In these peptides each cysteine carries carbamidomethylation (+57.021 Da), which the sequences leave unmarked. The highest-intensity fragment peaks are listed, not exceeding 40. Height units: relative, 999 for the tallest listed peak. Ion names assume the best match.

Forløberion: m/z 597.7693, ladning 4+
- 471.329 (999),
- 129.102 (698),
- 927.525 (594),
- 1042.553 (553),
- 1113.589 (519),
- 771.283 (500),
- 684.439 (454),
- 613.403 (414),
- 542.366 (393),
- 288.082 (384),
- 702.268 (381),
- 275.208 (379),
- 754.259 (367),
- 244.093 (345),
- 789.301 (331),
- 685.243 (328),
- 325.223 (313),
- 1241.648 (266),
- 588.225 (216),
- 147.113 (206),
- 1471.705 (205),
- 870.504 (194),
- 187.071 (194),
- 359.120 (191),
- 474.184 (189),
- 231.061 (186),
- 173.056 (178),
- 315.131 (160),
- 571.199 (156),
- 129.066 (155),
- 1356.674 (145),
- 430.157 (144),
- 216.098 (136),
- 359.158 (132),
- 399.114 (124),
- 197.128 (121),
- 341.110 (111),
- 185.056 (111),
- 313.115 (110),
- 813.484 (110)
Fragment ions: y1 = 147.11 | y2 = 275.21 | y4 = 471.33 | y5 = 542.37 | y6 = 613.40 | y7 = 684.44 | y8 = 813.48 | y9 = 870.50 | y10 = 927.53 | y11 = 1042.55 | y12 = 1113.59 | y14 = 1241.65 | y15 = 1356.67 | y16 = 1471.71 | b3 = 359.16 | b4 = 474.18 | b5 = 588.23 | b6 = 702.27 | b7 = 789.30 | y1-H2O = 129.10 | b5-NH3 = 571.20 | b6-NH3 = 685.24 | b7-H2O = 771.28 | internal GA = 129.07 | internal DG = 173.06 | internal AD = 187.07 | internal PV = 197.13 | internal SQ = 216.10 | internal DD = 231.06 | internal QD = 244.09 | internal DDG = 288.08 | internal DGAA = 315.13 | internal PVK = 325.22 | internal QDD = 359.12
Best candidate: KDDDNNSQDDGAADGGEAAAPVKK
Match probability: 99%
Chemical formula: C94H150N30O43
Calculated monoisotopic mass: 2387.0473 Da
Error: +0.3 ppm
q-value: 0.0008
Source protein: Condensin complex subunit 2 (LOC118272724, A0A9R0D9D7)
Taxon: Spodoptera frugiperda
Observed mass: 2387.048 Da
Stretches of unproven order: K1-D3, G11-A12, P21-V22

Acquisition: The study's record names Spodoptera frugiperda and Trichoplusia ni. Sample details: strain: Sf21; material: cells; extract: tryptic peptides, high pH reversed-phase prefractionated; method: MaxQuant Andromeda peak list, HCD FTMS. Protease: trypsin. These are deconvoluted peaks, so an ion of higher charge, the precursor included, can appear at its 1+ m/z.